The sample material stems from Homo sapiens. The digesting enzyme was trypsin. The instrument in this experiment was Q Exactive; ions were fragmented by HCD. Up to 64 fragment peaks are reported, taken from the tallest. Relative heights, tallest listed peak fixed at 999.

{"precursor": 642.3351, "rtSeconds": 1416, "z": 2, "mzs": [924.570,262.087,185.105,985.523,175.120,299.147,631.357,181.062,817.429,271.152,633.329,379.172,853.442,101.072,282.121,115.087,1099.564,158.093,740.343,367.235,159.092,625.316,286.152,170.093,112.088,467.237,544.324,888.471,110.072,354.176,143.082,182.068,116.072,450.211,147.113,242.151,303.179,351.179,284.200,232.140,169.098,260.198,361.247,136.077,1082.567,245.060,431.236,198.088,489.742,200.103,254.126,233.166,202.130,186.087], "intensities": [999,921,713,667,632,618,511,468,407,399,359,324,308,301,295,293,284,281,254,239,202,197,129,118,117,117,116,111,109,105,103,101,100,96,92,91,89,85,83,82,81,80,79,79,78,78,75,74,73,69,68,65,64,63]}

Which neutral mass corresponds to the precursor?
Computed: 1282.656 Da. Method: (m/z − 1.00728) × 2.

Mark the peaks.
101.072 = imm Q, 112.088 = imm R-NH3, 158.093 = y1-NH3+, 159.092 = imm W, 169.098 = int(PA), 175.120 = y1+, 185.105 = b1+, 200.103 = int(QA), 232.140 = y2+, 242.151 = int(LQ), 271.152 = a2+, 282.121 = b2-NH3+, 286.152 = y3-NH3+, 299.147 = b2+, 303.179 = y3+, 379.172 = b3-NH3+, 431.236 = y4+, 450.211 = b4-NH3+, 467.237 = b4+, 544.324 = y5+, 631.357 = y6+, 633.329 = prec-H2O++, 740.343 = b6+, 817.429 = y7+, 853.442 = b7+, 888.471 = y8+, 985.523 = y9+, 1099.564 = y10+

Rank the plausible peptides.
[+27.9949]-RNPAWSLQAGR (0.90)

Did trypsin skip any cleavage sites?
1 missed, following R1.

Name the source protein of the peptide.
Heat shock protein 75 kDa, mitochondrial (TRAP1, Q12931), residues 47 to 57.